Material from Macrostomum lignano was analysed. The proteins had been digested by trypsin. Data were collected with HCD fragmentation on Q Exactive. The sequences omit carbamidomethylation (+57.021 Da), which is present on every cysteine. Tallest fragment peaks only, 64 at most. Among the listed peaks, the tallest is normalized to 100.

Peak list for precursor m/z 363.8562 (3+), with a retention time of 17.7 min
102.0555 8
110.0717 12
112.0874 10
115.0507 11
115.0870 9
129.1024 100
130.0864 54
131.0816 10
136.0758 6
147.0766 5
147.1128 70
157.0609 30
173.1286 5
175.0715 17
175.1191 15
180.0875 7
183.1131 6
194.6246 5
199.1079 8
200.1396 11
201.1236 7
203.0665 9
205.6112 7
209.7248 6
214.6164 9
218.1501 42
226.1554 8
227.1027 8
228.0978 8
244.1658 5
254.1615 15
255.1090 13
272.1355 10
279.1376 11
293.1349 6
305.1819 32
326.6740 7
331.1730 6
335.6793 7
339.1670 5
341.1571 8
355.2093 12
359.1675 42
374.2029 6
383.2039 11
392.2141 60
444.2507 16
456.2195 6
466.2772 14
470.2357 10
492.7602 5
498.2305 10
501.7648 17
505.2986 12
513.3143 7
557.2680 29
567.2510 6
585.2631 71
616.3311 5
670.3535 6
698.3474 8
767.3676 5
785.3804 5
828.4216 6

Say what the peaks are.
129.10 = y1-H2O, 585.26 = b5, 147.11 = y1, 392.21 = y4, 130.09 = y1-NH3, 359.17 = b3, 218.15 = y2, 305.18 = y3, 557.27 = a5, 501.76 = y9^2+, 175.07 = a2, 444.25 = y8^2+, 254.16 = int. RP, 505.30 = y5, 200.14 = y2-H2O, 383.20 = int. RPE, 498.23 = int. DRPE, 112.09 = immonium R-NH3, 272.14 = int. DR, 203.07 = b2, 199.11 = int. PE-CO, 341.16 = b3-H2O, 698.35 = b6, 102.06 = immonium E, 227.10 = int. PE, 180.09 = b3^2+, 201.12 = y2-NH3, 456.22 = b4, 670.35 = a6, 567.25 = b5-H2O, 331.17 = a3, 293.13 = b5^2+, 374.20 = y4-H2O, 767.37 = b7-H2O, 785.38 = b7, 492.76 = y9-H2O^2+, 616.33 = y6-H2O

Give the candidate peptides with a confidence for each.
SDRPELSSAK
Confidence in the match: 99%
Other candidates: -

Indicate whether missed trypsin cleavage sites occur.
Missed sites: 0.

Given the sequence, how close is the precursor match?
Referenced to the computed m/z of 363.8560, the error is +0.5 ppm.

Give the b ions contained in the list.
b2, b3, b4, b5, b6 and b7.